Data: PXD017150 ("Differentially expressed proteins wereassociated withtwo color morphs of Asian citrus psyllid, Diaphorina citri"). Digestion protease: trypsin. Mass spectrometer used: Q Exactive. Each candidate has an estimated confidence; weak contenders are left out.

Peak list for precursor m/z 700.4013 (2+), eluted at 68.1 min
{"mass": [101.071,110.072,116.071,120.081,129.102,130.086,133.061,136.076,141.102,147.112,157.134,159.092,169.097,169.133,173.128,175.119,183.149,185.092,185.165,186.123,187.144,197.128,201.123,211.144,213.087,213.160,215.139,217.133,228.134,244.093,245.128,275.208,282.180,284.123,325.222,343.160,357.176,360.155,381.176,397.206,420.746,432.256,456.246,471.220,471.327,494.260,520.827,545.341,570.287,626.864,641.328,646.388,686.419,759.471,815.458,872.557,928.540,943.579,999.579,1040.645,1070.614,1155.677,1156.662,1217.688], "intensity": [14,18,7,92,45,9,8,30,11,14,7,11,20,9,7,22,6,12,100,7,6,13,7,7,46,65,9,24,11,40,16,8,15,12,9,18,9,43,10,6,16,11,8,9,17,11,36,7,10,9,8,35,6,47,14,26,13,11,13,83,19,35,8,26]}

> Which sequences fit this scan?
FPDPALLTISGLR
P(correct): 99%

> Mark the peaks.
  175.12 y1
  432.26 y4
  545.34 y5
  646.39 y6
  759.47 y7
  872.56 y8
  1040.65 y10
  520.83 y10(2+)
  1155.68 y11
  626.86 y12(2+)
  245.13 b2
  360.16 b3
  641.33 b6
  217.13 a2
  282.18 internal-PAL
  284.12 internal-DPA
  381.18 internal-PDPA
  397.21 internal-DPAL
  494.26 internal-PDPAL
  120.08 Imm-F
Probable co-eluting peptide: VLVDQLNVFAALENTPVKK/3 at m/z 700.07, with y1 147.11, b2 213.16, y2 275.21, y4 471.33, y6 686.42, y7 815.46, y8 928.54, y9 999.58, y10 1070.61, y11 1217.69